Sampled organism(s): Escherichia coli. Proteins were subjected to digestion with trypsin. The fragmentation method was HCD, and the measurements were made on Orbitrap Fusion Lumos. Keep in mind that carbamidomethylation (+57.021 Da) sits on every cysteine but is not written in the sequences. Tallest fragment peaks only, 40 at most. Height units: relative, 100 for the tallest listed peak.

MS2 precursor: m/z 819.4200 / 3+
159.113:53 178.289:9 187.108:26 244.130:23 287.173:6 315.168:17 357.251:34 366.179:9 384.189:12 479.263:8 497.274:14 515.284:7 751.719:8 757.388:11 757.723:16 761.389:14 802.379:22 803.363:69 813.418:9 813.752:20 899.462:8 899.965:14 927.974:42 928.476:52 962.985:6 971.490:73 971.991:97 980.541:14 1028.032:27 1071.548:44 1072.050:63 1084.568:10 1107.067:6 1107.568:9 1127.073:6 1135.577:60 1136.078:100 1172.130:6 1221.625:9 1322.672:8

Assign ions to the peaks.
1136.08 y23 2+ iso1
971.99 y19 2+ iso1
971.49 y19 2+
1072.05 y21 2+ iso1
1135.58 y23 2+
159.11 a2
928.48 y18 2+ iso1
1071.55 y21 2+
927.97 y18 2+
357.25 y3
1028.03 y20 2+
187.11 b2
244.13 b3
813.75 parent-NH3 3+
315.17 b4
757.72 y23 3+ iso1
497.27 b6-H2O
761.39 y15 2+
899.97 y17 2+ iso1
384.19 b5-H2O
757.39 y23 3+
1084.57 y11
813.42 parent-H2O 3+
1221.63 y12
1107.57 y22 2+ iso1
899.46 y17 2+
1322.67 y13
515.28 b6
287.17 a4
1127.07 y23-NH3 2+
1107.07 y22 2+
962.99 y19-NH3 2+

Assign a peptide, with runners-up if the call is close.
- SVGASLSGYIAQTHGDQGLAADPIK	high, 99%